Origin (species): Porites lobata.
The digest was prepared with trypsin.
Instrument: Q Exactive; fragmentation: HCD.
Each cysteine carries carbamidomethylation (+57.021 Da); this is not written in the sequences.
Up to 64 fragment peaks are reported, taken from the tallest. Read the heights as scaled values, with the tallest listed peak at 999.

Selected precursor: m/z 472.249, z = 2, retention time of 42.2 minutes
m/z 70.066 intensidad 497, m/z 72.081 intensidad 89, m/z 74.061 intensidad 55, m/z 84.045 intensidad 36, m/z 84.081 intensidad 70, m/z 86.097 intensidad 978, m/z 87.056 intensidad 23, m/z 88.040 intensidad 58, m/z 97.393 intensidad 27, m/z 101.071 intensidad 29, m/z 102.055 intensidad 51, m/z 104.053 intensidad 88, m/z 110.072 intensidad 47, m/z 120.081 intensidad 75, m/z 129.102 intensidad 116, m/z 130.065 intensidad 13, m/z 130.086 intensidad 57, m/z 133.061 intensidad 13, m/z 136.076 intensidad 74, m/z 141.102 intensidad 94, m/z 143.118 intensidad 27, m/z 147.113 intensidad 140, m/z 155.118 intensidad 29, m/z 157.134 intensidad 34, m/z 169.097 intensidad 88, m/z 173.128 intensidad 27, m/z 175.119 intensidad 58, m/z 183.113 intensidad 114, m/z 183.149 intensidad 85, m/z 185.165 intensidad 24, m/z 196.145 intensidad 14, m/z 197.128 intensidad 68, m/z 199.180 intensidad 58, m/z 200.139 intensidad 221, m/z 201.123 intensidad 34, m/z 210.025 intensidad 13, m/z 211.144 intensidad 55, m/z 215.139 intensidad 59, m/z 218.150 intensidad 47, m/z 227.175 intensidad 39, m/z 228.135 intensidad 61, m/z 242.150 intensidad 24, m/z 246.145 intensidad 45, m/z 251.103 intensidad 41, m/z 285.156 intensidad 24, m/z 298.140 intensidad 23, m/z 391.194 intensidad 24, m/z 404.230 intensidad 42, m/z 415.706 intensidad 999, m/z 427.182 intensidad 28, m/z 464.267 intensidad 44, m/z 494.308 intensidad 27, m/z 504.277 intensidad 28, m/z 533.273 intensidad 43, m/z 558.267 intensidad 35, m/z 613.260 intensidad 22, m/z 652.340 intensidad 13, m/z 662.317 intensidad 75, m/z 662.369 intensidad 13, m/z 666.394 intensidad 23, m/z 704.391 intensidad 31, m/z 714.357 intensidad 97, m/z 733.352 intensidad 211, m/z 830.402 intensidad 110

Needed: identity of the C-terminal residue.
Lysine, K.

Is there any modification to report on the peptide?
No, there is none to report.

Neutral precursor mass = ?
Using (m/z − 1.00728) × 2, the mass is 942.483 Da.

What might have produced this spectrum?
LPAEEWAK (0.99)

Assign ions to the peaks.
[(147.113, "y1"), (218.150, "y2"), (404.230, "y3"), (533.273, "y4"), (662.317, "y5"), (733.352, "y6"), (830.402, "y7"), (415.706, "y7^2"), (211.144, "b2"), (129.102, "y1-H2O"), (130.086, "y1-NH3"), (200.139, "y2-H2O"), (201.123, "y2-NH3"), (183.149, "a2"), (141.102, "int(PA-CO)"), (169.097, "int(PA)"), (298.140, "int(PAE)"), (427.182, "int(PAEE)"), (613.260, "int(PAEEW)"), (70.066, "imm(P)"), (84.045, "imm(E-H2O)"), (84.081, "imm(K-NH3)"), (86.097, "imm(L/I)"), (102.055, "imm(E)")]

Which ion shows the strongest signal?
The m/z 415.706 peak is y7^2, meaning the last 7 residues (PAEEWAK), charge 2+.